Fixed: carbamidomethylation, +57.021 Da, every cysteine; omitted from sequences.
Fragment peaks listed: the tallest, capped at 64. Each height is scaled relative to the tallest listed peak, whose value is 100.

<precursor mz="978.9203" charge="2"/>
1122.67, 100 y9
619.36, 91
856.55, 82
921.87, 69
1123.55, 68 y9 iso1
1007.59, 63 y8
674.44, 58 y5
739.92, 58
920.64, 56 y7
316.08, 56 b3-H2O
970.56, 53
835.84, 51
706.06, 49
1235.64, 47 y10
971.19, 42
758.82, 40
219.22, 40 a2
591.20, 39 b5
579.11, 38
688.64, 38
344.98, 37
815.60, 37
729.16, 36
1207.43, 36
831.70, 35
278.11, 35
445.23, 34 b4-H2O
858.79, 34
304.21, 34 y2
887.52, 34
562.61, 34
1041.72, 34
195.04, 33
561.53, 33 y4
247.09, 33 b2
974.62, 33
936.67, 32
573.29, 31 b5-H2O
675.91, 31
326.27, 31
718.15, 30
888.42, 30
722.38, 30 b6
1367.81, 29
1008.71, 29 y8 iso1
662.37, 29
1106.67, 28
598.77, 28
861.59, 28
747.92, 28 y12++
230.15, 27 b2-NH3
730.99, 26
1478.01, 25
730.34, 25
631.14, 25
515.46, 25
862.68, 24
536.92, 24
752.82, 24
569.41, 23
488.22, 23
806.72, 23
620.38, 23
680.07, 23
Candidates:
- DMSEQMLDSMDIEKER	near certain, 99%
PTMs: none | From protein: Elongation factor 4 (lepA, B7KR78) | Position in protein: 40-55 | Neutral mass: 1955.826 Da | Order not shown by the fragments: D1-M2, S3-E4, M10-D11, E13-K14, E15-R16

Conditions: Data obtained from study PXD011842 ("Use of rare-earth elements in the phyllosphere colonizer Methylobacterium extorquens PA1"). This one is from Methylorubrum extorquens PA1. Proteins were cut into peptides with trypsin. MS instrument: Orbitrap Fusion | fragmentation: HCD. Fragment m/z values are accurate only to about 0.5.